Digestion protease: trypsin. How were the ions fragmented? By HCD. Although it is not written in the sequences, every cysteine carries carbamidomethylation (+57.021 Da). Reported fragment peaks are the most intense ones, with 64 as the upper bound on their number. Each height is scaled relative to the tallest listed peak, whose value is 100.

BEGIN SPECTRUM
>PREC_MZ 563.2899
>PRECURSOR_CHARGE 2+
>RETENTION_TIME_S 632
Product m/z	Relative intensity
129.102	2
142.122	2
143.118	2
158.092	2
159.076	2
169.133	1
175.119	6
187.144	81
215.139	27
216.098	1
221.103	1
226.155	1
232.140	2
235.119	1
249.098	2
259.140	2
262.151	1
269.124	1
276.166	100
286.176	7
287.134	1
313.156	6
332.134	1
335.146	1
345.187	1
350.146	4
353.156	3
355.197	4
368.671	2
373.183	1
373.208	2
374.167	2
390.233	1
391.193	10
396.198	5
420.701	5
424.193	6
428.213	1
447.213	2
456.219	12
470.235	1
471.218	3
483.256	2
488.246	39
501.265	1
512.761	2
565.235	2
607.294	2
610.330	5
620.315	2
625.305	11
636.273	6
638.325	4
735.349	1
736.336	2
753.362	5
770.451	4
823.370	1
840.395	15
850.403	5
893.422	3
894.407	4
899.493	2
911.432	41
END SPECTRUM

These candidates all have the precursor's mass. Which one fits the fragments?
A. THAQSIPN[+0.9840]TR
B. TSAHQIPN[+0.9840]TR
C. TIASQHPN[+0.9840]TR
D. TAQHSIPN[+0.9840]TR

It is C, TIASQHPN[+0.9840]TR. How many b and y ions match? 7 for A, 7 for B, 18 for C and 7 for D.

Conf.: 90%
Peak annotations: 175.12 y1 | 276.17 y2 | 391.19 y3 | 488.25 y4 | 625.31 y5 | 313.16 y5++ | 753.36 y6 | 840.40 y7 | 420.70 y7++ | 911.43 y8 | 456.22 y8++ | 512.76 y9++ | 215.14 b2 | 286.18 b3 | 373.21 b4 | 501.27 b5 | 638.33 b6 | 850.40 b8 | 158.09 y1-NH3 | 259.14 y2-NH3 | 373.18 y3-H2O | 374.17 y3-NH3 | 470.24 y4-H2O | 471.22 y4-NH3 | 607.29 y5-H2O | 735.35 y6-H2O | 736.34 y6-NH3 | 368.67 y6-NH3++ | 823.37 y7-NH3 | 893.42 y8-H2O | 894.41 y8-NH3 | 447.21 y8-H2O++ | 355.20 b4-H2O | 483.26 b5-H2O | 620.32 b6-H2O | 187.14 a2 | 610.33 a6 | 159.08 int(AS) | 216.10 int(SQ) | 235.12 int(HP) | 269.12 int(ASQ-H2O) | 287.13 int(ASQ) | 335.15 int(SQH-H2O) | 350.15 int(HPN[+0.9840]) | 353.16 int(SQH) | 424.19 int(ASQH)